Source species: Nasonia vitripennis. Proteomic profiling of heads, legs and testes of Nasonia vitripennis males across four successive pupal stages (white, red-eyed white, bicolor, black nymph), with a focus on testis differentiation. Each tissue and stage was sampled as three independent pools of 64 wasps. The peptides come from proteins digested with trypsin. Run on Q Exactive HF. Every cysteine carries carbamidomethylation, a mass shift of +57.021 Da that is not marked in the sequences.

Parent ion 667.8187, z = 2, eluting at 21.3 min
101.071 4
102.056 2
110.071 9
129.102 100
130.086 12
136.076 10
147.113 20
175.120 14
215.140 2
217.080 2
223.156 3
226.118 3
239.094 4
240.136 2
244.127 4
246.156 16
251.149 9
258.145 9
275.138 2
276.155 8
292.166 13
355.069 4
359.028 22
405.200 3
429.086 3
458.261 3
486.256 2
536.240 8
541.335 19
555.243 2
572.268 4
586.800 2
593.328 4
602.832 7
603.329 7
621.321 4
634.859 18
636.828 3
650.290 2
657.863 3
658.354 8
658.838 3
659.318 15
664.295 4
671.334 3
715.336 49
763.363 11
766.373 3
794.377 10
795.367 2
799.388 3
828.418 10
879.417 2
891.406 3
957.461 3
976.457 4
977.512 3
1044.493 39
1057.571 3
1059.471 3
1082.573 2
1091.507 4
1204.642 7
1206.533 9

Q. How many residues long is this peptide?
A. It contains 11 residues.

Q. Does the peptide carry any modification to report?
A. Modifications to report: none.

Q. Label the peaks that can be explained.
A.
147.113,y(1) +K
276.155,y(2) +E
405.200,y(3) +E
536.240,y(4) +M
664.295,y(5) +Q
763.363,y(6) +V
1091.507,y(9) +DNV
1206.533,y(10) +D
244.127,b(2) +KD
572.268,b(5) +DNV
671.334,b(6) +V
799.388,b(7) +Q
1059.471,b(9) +ME
129.102,y(1)-H2O
130.086,y(1)-NH3
258.145,y(2)-H2O
226.118,b(2)-H2O
555.243,b(5)-NH3
101.071,immonium Q
102.056,immonium E

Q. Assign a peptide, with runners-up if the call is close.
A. KDDNVVQMEEK, probability 0.99
Likely interfering peptide: YKSEIPQEDAR (2+, m/z 668.33): y(1) 175.120, y(2) 246.156, b(2) 292.166, b(5) 621.321, y(6) 715.336, y(7) 828.418, y(8) 957.461, y(9) 1044.493